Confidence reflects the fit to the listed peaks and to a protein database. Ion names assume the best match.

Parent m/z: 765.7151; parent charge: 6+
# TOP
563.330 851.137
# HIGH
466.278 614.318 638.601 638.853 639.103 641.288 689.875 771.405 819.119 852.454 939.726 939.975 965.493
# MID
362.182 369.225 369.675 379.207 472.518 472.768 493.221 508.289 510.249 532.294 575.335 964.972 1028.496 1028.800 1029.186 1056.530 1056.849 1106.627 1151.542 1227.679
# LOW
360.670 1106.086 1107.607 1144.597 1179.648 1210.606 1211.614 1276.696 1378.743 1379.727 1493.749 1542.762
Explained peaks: 369.225 is y3, 466.278 is y4, 563.330 is y5, 852.454 is y8, 1210.606 is y22^2, 1028.496 is y27^3, 379.207 is b3, 510.249 is b4, 641.288 is b5, 369.675 is b6^2, 1144.597 is y21-H2O^2, 362.182 is b3-NH3, 493.221 is b4-NH3, 360.670 is b6-H2O^2
Candidate: QHIMMPPPPLQHVPHEHYNQPHEDIRAPPAELSMAPPPPR 0.90
Modified residues: none
Molecular formula: C205H310N60O55S3
Calculated monoisotopic mass: 4588.2467 Da
Explained intensity: 30%
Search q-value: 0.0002
From protein: E3 ubiquitin-protein ligase Hakai (Cbll1, Q9JIY2)
Species: Mus musculus

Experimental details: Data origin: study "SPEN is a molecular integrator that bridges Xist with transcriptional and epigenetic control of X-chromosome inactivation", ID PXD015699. Biological source: Mus musculus. Experimental condition: material: nuclear extract; extract: GFP-trap immunoprecipitate. Peptides were generated by digestion with trypsin. The spectra come from Q Exactive HF-X, and fragmentation was by HCD.